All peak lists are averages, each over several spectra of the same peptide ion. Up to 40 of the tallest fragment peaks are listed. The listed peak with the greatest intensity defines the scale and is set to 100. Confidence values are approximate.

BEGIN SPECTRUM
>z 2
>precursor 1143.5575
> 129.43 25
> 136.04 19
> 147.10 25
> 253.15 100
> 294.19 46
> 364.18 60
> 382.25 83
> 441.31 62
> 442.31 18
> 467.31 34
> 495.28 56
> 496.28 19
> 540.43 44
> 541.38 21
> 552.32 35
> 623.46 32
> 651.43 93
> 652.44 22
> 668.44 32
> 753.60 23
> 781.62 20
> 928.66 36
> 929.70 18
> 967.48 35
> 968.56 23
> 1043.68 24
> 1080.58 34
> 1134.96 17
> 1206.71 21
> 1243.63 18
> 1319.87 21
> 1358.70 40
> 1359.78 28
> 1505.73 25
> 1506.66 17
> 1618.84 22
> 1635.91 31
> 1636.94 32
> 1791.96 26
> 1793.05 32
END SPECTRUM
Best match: HDEIGVSNDLYDFLQVFFK (near certain)
Elemental formula: C107H152N24O32 | Backbone bonds with an ion: 15 of 18
Peaks accounted for:
ion	m/z
imm Y	136.04
y1	147.10
b2	253.15
y2	294.19
b3-H2O	364.18
b3	382.25
y3	441.31
y3 13C	442.31
a4	467.31
b4	495.28
b4 13C	496.28
y4	540.43
y4 13C	541.38
b5	552.32
a6	623.46
b6	651.43
b6 13C	652.44
y5	668.44
b13^2	753.60
y6	781.62
y7	928.66
y7 13C	929.70
b9	967.48
b9 13C	968.56
y8	1043.68
b10	1080.58
parent-H2O^2	1134.96
y9	1206.71
b11	1243.63
y10	1319.87
b12	1358.70
b12 13C	1359.78
b13	1505.73
b13 13C	1506.66
b14	1618.84
y13	1635.91
y13 13C	1636.94
y15	1791.96
y15 13C	1793.05

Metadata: Organism(s): Zea mays. The fragments were produced by HCD. Fragments were measured at unit resolution, so match them within 0.5 m/z.